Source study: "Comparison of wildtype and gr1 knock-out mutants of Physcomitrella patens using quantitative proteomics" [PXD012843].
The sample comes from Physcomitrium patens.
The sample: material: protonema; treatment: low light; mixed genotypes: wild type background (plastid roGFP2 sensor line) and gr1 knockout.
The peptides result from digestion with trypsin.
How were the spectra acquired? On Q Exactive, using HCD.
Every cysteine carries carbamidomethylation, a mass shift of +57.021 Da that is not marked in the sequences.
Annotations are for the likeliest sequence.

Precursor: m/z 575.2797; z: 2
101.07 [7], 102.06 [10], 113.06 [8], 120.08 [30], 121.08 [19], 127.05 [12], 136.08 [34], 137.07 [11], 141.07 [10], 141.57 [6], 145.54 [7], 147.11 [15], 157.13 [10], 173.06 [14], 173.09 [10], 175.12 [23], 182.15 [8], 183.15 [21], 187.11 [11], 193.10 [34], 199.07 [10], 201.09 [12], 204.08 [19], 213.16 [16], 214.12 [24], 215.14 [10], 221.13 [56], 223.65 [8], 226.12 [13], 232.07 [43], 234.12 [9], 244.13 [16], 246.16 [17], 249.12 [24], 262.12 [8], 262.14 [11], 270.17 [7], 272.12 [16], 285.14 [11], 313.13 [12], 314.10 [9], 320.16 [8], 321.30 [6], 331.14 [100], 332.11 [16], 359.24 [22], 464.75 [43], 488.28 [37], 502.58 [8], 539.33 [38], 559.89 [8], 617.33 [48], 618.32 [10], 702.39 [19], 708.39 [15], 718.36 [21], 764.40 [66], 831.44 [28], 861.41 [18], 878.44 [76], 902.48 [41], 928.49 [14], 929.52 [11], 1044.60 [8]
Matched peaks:
* 175.12 = y1
* 246.16 = y2
* 359.24 = y3
* 488.28 = y4
* 617.33 = y5
* 764.40 = y6
* 878.44 = y7
* 173.06 = b2
* 272.12 = b3
* 861.41 = y7-NH3
* 244.13 = a3
* 102.06 = immonium E
* 120.08 = immonium F
Top candidate: GDVNFEELAR
Probability: 99%
Elemental formula: C49H76N14O18
Mass error: -1.2 ppm
Explained intensity: 30%
Cleavages seen: 8 of 9
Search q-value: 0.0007
Protein: AAA+ ATPase domain-containing protein (LOC112282892, A0A2K1KKM5)
Taxon: Physcomitrium patens
Observed mass: 1148.545 Da
Order not fixed by the main ion series: G1-D2